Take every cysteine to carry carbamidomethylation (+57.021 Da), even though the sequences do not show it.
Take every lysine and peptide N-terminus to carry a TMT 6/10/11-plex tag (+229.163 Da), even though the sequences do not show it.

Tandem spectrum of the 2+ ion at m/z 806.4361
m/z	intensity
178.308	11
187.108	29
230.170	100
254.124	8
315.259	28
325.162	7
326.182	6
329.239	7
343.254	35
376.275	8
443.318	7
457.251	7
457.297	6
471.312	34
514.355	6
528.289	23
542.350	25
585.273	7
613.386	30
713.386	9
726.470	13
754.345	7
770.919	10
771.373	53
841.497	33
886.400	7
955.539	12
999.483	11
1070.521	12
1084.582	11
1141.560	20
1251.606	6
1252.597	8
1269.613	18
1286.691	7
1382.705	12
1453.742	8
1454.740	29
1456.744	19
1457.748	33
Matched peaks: y2 187.108 | y5 457.251 | y6 528.289 | y8 771.373 | y9 886.400 | y10 999.483 | y11 1070.521 | y12 1141.560 | y13 1269.613 | b1 343.254 | b2 471.312 | b3 542.350 | b4 613.386 | b5 726.470 | b6 841.497 | b7 955.539 | b8 1084.582 | b12^2 713.386 | y3-NH3 326.182 | y8-NH3 754.345 | y13-H2O 1251.606 | y13-NH3 1252.597 | a1 315.259 | a2 443.318 | a3 514.355 | tag ion 230.170
First choice: LQAALDNEAGGRPA
How sure: near certain, 99%
Modifications: only the fixed ones
Formula: C65[13C]4H115N20[15N]O23
Theoretical neutral mass: 1610.8579 Da
Mass error: -0.2 ppm
Explained intensity: 76%
Cleavages seen: 10 of 13
Protein match: Heterogeneous nuclear ribonucleoprotein U (Hnrnpu, Q8VEK3)
Precursor neutral mass: 1610.858 Da
Termini: one end was not made by the enzyme
Residues whose order the peaks leave open: G10-R12, P13-A14

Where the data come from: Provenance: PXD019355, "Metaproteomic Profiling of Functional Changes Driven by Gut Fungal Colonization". Taxonomy: Mus musculus. Experimental condition: material: jejunal tissue. Protein cleavage by trypsin. Setup: Orbitrap Fusion Lumos, HCD.